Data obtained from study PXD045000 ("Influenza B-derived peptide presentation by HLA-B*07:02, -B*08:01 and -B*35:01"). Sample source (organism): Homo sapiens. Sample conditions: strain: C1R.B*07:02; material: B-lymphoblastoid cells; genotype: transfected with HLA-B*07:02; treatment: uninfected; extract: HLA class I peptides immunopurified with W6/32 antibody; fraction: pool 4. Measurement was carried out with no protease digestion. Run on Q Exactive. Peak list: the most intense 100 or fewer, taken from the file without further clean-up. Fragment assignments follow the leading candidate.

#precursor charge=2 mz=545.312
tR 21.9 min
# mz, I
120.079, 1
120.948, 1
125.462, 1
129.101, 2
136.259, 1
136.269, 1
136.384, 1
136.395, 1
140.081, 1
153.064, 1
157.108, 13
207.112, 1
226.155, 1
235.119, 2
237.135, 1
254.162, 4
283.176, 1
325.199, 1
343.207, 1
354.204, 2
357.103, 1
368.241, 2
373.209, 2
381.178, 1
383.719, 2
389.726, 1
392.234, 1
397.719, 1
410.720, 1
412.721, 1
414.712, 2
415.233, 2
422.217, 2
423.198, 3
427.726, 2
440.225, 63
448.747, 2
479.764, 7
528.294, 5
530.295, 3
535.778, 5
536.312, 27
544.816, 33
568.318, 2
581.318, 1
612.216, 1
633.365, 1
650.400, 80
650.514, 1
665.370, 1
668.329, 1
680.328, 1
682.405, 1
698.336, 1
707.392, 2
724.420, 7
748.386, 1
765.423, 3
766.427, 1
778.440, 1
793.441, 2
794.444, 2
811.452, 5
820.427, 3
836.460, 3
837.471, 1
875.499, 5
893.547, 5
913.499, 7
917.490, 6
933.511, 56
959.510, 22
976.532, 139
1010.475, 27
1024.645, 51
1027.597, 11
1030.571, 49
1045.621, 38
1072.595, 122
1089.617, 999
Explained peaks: 650.400 -> y5, 765.423 -> y6, 836.460 -> y7, 933.511 -> y8, 254.162 -> b2, 325.199 -> b3, 440.225 -> b4, 568.318 -> b5, 724.420 -> b6, 811.452 -> b7, 479.764 -> b8^2, 633.365 -> y5-NH3, 748.386 -> y6-NH3, 237.135 -> b2-NH3, 422.217 -> b4-H2O, 423.198 -> b4-NH3, 707.392 -> b6-NH3, 354.204 -> b6-NH3^2, 793.441 -> b7-H2O, 397.719 -> b7-NH3^2, 536.312 -> precursor-H2O^2, 1089.617 -> precursor, 120.079 -> immonium F, 766.427 -> y6 isotope, 794.444 -> b7-H2O isotope, 837.471 -> y7 isotope
ID: RPADKRSFI (probable)
Formula: C48H80N16O13
Intensity explained: 69%
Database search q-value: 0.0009
Taxon: Homo sapiens
Neutral mass: 1088.609 Da